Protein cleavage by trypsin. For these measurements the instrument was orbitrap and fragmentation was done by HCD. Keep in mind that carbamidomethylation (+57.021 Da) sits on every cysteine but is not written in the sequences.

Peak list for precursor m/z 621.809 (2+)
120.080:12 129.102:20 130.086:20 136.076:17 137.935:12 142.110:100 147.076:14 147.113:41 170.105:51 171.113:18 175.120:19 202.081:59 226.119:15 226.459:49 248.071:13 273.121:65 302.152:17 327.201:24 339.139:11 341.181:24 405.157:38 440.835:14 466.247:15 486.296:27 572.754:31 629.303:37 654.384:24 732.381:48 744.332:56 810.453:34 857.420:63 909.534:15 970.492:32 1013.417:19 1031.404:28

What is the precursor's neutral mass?
A neutral mass of 1241.603 Da follows from (m/z − 1.00728) × 2.

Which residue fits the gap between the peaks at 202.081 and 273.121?
A residue mass of 71.037, that of alanine (A), matches the observed gap of 71.040.

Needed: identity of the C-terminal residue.
R, that is, arginine.

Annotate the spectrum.
175.120 = y1 +R; 466.247 = y4 +AYG; 629.303 = y5 +Y; 744.332 = y6 +D; 857.420 = y7 +L; 970.492 = y8 +L; 202.081 = b2 +SN; 273.121 = b3 +A; 136.076 = imm Y

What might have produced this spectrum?
SNALLDYAYGR
Assignment confidence: confident, 99%